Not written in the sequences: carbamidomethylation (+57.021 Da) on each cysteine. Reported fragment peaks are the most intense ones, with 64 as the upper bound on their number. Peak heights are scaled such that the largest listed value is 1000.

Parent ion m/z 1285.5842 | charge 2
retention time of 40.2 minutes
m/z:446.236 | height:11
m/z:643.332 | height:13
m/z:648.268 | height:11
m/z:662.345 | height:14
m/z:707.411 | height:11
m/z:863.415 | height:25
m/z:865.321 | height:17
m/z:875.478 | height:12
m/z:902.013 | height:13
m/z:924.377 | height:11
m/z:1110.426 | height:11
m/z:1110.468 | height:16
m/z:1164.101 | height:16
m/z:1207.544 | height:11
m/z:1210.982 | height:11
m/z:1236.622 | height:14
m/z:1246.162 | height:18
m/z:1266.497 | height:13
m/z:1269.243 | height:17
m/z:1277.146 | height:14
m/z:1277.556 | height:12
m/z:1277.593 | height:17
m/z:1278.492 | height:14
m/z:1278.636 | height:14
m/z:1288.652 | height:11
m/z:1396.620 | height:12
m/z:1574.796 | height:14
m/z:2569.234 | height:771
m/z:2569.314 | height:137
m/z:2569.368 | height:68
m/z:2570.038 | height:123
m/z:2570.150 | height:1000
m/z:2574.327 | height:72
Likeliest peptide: GDDKTMMMTVGPQTVDCTGVAPMK (confidence 60%)
Matched peaks: 2570.150 is p, 863.415 is y8, 1110.468 is b10, 446.236 is y4, 648.268 is b6

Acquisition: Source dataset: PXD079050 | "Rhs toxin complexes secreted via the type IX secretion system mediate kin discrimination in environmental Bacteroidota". The material is from Chryseobacterium nematophagum. The sample: material: culture supernatant (secreted proteins); time: overnight culture; extract: TCA precipitation. Proteolysis: trypsin. The data come from timsTOF HT.